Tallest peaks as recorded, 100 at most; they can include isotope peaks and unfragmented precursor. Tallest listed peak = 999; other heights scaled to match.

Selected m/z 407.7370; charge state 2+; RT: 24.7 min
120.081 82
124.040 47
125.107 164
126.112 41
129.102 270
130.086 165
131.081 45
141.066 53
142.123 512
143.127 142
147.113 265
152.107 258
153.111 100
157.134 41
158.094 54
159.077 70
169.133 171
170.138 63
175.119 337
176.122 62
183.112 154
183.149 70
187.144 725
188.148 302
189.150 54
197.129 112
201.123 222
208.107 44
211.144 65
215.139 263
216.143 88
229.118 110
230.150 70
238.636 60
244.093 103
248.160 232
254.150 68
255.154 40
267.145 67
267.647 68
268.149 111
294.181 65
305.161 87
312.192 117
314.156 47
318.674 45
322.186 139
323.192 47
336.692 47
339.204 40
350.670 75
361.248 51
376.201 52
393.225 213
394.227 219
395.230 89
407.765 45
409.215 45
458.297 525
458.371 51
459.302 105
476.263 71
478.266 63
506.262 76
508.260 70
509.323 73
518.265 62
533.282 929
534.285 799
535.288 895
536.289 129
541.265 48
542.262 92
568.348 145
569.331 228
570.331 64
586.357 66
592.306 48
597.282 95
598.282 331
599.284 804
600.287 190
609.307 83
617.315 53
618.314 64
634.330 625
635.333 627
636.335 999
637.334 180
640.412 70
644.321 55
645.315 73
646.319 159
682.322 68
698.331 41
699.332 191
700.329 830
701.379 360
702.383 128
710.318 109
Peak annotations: 147.113 [y1 +K] | 248.160 [y2 +T] | 361.248 [y3 +L] | 458.297 [y4 +P] | 586.357 [y5 +Q] | 701.379 [y6 +D] | 229.118 [b2 +LD] | 129.102 [y1-H2O] | 130.086 [y1-NH3] | 230.150 [y2-H2O] | 568.348 [y5-H2O] | 569.331 [y5-NH3] | 201.123 [a2] | 459.302 [y4 13C] | 570.331 [y5-NH3 13C] | 702.383 [y6 13C]
Match: LDQPLTK, probability 0.70 / IDQPLTK, probability 0.30
Observed mass: 813.459 Da

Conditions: The protein sample was treated with trypsin for digestion. These are HCD spectra.